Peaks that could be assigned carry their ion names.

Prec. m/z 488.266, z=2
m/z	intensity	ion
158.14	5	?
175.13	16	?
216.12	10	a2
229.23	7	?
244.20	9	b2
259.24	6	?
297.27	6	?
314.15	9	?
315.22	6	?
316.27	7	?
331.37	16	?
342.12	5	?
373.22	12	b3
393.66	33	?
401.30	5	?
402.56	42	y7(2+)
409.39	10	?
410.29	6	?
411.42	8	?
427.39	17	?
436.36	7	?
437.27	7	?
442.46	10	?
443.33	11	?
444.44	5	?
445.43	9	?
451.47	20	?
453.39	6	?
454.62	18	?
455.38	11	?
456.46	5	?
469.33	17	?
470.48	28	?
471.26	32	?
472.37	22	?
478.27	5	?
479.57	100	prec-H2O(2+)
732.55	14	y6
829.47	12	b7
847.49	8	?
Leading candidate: [+57.0215]-DAEEAKKK
Confidence in the match: 70%
Lower-ranked matches: D[+57.0215]AEEAKKK (20%); anything else (10%)
Measured neutral mass: 974.517 Da

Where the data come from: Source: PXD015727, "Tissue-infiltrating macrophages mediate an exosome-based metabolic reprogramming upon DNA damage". Sample: Mus musculus. Sample details: run type: fraction series; material: bone marrow-derived macrophage conditioned medium; medium: serum-free medium; time: 24 hours culture; extract: SDS-PAGE gel slices, in-gel trypsin digest. Proteins were subjected to digestion with trypsin. Data were collected on LTQ Orbitrap. Low-resolution MS/MS; allow 0.5 m/z on fragment masses.